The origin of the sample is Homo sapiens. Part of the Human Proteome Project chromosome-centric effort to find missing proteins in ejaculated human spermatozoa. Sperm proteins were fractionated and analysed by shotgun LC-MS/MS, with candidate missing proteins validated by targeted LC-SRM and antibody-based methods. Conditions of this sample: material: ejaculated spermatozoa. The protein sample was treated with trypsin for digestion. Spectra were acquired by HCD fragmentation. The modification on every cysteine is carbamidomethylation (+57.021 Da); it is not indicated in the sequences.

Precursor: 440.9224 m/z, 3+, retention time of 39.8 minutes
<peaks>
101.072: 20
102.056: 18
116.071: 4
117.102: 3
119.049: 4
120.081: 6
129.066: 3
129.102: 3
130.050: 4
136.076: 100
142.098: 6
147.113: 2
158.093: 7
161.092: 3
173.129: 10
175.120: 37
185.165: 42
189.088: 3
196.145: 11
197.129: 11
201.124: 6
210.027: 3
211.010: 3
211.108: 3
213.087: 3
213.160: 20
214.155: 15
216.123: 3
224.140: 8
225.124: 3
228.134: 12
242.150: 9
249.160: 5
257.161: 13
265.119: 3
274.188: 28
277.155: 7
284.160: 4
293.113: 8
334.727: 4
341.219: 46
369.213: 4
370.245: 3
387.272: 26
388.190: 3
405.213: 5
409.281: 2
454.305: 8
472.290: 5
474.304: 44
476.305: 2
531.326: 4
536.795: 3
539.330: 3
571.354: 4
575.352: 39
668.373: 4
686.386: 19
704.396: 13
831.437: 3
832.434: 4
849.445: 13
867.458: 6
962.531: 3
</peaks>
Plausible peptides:
- LVQLYETSLVR (99%)
Modifications: none | Molecular formula: C60H101N15O18 | Calculated mass: 1319.7449 Da | Precursor error: +0.4 ppm | Share of listed intensity explained: 82% | Cleavages seen: 9 of 10 | Source protein: Dynein axonemal heavy chain 8 (DNAH8, Q96JB1)
Peak identities: 175.120 y1 | 274.188 y2 | 387.272 y3 | 474.304 y4 | 575.352 y5 | 704.396 y6 | 867.458 y7 | 213.160 b2 | 341.219 b3 | 454.305 b4 | 158.093 y1-NH3 | 257.161 y2-NH3 | 370.245 y3-NH3 | 686.386 y6-H2O | 849.445 y7-H2O | 962.531 y8-H2O | 185.165 a2 | 161.092 TS-CO internal | 173.129 SL-CO internal | 189.088 TS internal | 201.124 SL internal | 214.155 QL-CO internal | 228.134 VQ internal | 242.150 QL internal | 249.160 LY-CO internal | 265.119 YE-CO internal | 277.155 LY internal | 293.113 YE internal | 405.213 QLY internal | 101.072 immonium Q | 102.056 immonium E | 136.076 immonium Y